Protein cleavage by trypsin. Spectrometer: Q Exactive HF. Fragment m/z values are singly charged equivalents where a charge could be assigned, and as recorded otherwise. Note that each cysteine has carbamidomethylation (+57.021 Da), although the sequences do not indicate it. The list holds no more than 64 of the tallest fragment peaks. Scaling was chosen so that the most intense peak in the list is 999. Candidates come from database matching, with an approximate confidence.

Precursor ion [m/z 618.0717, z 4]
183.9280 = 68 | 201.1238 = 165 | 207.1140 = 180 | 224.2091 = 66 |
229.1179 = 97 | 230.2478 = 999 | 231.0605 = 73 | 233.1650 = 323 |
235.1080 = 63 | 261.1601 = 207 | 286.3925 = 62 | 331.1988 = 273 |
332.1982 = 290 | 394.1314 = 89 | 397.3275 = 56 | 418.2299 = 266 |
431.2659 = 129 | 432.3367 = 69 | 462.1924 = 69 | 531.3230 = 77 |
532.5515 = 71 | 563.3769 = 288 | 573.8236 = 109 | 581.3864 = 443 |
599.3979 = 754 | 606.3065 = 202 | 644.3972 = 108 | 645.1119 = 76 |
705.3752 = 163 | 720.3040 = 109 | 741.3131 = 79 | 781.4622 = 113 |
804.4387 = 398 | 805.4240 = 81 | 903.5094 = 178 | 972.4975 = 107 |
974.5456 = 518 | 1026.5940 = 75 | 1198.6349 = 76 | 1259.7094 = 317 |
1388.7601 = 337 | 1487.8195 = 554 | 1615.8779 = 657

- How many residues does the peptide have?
  22 residues long.

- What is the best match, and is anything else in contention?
  1) FSLDDYLGAVELDLHHLISPSK, very high

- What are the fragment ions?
  207.1140 is a2 | 235.1080 is b2 | 261.1601 is y7+++ | 331.1988 is y3 | 418.2299 is y4 | 531.3230 is y5 | 573.8236 is y10++ | 644.3972 is y6 | 741.3131 is b6 | 781.4622 is y7 | 1259.7094 is y11 | 1388.7601 is y12 | 1487.8195 is y13 | 1615.8779 is y15

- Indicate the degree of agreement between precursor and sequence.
  theoretical_mz=618.0720; error=-0.4 ppm.

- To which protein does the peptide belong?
  Myoferlin isoform X1 (myof, A0AB32U070), residues 1873 to 1894.

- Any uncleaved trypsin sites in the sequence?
  The peptide contains none.

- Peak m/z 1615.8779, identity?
  The ion observed at m/z 1615.8779 is y15. It represents the last 15 residues (GAVELDLHHLISPSK), charge 1+.